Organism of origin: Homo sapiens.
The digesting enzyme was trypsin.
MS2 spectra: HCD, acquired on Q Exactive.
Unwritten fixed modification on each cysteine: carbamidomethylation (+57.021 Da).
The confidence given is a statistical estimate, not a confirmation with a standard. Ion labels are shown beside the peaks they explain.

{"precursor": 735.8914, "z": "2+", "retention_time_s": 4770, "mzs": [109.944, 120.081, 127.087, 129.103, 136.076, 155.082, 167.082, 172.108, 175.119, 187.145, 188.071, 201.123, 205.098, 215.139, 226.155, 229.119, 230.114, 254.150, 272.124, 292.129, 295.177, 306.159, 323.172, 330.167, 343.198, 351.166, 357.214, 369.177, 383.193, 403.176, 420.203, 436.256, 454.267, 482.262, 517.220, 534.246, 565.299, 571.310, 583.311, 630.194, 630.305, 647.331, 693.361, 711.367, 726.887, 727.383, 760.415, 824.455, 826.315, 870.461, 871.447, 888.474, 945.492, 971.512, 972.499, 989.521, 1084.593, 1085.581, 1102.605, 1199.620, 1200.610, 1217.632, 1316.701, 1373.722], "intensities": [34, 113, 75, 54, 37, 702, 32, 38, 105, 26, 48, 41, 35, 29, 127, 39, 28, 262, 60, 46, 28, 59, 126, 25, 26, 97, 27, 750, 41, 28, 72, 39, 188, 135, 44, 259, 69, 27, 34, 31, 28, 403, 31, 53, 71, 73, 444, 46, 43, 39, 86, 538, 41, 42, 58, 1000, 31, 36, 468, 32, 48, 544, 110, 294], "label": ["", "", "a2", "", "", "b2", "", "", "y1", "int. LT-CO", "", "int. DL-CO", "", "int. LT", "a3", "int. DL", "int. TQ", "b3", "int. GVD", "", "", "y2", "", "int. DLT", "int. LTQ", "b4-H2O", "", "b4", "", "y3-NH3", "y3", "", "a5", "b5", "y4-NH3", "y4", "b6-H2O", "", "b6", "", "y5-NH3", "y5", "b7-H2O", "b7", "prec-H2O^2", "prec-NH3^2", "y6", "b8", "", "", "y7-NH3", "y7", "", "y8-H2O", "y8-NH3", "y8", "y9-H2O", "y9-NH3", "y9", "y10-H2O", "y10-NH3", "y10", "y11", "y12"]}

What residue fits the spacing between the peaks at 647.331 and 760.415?
The separation is 113.084, consistent with leucine or isoleucine (L/I) at residue mass 113.084.

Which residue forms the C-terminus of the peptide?
Arginine, symbol R.

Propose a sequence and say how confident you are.
PGVDLTQLLNNMR
Estimated confidence: 99%

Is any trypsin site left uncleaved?
None were missed.